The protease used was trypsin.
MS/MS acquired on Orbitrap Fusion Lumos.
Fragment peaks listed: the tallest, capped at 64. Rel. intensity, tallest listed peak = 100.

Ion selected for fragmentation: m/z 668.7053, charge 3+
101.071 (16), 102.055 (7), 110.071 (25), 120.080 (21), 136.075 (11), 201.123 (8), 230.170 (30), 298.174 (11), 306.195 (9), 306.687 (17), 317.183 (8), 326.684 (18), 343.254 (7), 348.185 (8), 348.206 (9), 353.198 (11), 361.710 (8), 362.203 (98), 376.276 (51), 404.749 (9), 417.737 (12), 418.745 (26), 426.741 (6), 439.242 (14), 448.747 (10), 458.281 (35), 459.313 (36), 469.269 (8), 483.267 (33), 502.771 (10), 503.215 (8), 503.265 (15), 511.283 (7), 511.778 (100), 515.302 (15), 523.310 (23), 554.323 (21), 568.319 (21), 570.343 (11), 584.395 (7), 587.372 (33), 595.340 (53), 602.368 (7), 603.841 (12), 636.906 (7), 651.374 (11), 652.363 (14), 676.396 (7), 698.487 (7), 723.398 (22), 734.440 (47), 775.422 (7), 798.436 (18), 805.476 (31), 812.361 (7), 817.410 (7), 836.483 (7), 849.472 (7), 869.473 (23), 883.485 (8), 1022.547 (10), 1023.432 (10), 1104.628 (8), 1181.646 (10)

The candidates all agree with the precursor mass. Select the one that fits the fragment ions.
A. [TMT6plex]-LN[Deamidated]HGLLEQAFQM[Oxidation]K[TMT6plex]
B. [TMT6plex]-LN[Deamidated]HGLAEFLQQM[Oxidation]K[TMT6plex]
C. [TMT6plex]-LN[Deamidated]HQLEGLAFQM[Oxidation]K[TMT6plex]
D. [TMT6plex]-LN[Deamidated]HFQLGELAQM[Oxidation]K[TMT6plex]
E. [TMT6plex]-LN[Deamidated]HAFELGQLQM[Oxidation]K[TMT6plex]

C, namely [TMT6plex]-LN[Deamidated]HQLEGLAFQM[Oxidation]K[TMT6plex].

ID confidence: near certain
Assignments: 511.778 b7^2, 362.203 b4^2, 595.340 b3, 376.276 y1, 734.440 y4-CH4SO, 459.313 y2-CH4SO, 458.281 b2, 587.372 y3-CH4SO, 483.267 b6^2, 805.476 y5-CH4SO, 230.170 intact tag, 418.745 b5^2, 110.071 immonium H, 523.310 y2, 869.473 y5, 723.398 b4, 120.080 immonium F, 568.319 b8^2, 798.436 y4, 101.071 immonium Q, 503.265 b7-NH3^2, 603.841 b9^2, 298.174 b3^2, 651.374 y3, 353.198 b4-H2O^2, 1022.547 b7, 502.771 b7-H2O^2, 1104.628 y8-CH4SO, 343.254 b1, 102.055 immonium E, 836.483 b5